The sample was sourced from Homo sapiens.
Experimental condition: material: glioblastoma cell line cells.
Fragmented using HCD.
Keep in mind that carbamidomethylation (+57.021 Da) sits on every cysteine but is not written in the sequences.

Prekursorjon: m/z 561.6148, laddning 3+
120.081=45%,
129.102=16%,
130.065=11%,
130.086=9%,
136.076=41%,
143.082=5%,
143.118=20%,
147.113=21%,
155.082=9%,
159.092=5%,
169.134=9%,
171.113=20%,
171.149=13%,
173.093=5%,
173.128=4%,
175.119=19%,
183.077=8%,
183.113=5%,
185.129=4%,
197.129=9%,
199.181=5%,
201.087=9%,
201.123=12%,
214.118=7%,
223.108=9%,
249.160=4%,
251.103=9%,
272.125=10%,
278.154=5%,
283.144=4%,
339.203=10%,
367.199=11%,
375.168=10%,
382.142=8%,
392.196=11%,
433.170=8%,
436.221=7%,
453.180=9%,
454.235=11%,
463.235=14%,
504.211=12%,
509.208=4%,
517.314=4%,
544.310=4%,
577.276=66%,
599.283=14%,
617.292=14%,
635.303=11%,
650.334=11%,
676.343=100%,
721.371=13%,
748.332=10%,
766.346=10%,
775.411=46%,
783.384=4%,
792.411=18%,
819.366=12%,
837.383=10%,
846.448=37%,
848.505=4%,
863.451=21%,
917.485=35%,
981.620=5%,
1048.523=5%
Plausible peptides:
#1 EAALSYMAAVVNANMK | confident, 99%
Modified residues: none
Chemical formula: C72H119N19O23S2
Share of listed intensity explained: 70%
Cleavages seen: 12 of 15
Protein: Ubiquitin conjugation factor E4 B (UBE4B, O95155)
Protein positions: 655-670
Organism: Homo sapiens
Residues whose order the peaks leave open: E1-A2, L4-Y6
Ions assigned: y(1)-H2O = 129.102, y(1)-NH3 = 130.086, Y immonium = 136.076, internal AA = 143.082, internal AV-CO = 143.118, y(1) = 147.113, internal AV = 171.113, a(2) = 173.093, internal LS-CO = 173.128, b(2)-H2O = 183.077, internal LS-H2O = 183.113, internal AL = 185.129, b(2) = 201.087, internal LS = 201.123, internal VN = 214.118, internal SY-CO = 223.108, internal SY = 251.103, b(3) = 272.125, y(2) = 278.154, b(4)-H2O = 367.199, y(3)-NH3 = 375.168, internal SYM = 382.142, y(3) = 392.196, internal SYMA = 453.180, b(5)-H2O = 454.235, y(4) = 463.235, y(5) = 577.276, b(6)-H2O = 617.292, b(6) = 635.303, y(6) = 676.343, b(7)-H2O = 748.332, b(7) = 766.346, y(7) = 775.411, b(8)-H2O = 819.366, b(8) = 837.383, y(8) = 846.448, y(9) = 917.485, y(10) = 1048.523